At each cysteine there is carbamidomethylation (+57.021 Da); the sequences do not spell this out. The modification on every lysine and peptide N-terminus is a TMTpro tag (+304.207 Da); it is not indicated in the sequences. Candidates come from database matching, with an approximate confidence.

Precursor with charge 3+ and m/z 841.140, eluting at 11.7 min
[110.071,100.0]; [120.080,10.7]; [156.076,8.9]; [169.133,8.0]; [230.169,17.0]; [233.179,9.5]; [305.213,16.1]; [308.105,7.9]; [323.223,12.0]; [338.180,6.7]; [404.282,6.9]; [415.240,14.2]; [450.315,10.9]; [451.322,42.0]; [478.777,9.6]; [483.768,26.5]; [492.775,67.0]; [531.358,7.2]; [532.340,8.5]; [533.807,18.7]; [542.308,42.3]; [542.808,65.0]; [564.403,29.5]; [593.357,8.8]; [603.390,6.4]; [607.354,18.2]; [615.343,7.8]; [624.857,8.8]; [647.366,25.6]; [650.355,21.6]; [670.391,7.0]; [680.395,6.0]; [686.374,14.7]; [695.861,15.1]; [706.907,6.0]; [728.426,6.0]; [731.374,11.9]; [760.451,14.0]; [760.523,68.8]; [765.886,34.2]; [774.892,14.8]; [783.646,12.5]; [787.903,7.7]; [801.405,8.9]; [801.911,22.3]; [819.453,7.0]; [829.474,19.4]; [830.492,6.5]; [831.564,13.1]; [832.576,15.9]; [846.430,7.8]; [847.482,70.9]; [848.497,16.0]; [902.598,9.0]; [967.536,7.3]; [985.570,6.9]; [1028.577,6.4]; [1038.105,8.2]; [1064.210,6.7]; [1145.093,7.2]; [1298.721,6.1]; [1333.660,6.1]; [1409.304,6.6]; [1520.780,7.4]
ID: VGADLSHVFCASAAAPVIK
Estimated confidence: 0.99
Not ruled out: none found
Species: Homo sapiens
Ions assigned: Imm-H 110.071, Imm-F 120.080, intact tag 305.213, int. FC 308.105, int. LSH 338.180, b1 404.282, y1 451.322, b7-H2O 2+ 483.768, b7 2+ 492.775, b3 532.340, b8 2+ 542.308, y2 564.403, b4 647.366, b10 2+ 695.861, b11 2+ 731.374, b5 760.451, y4 760.523, b12-H2O 2+ 765.886, b12 2+ 774.892, b13-H2O 2+ 801.405, b6-H2O 829.474, y5 831.564, b6 847.482, y6 902.598

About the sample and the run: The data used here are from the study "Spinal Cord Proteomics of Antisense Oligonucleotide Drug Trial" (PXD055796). The material is from Homo sapiens. Cleavage enzyme: trypsin. The mass spectrometer used was Orbitrap Astral, with HCD as the fragmentation method.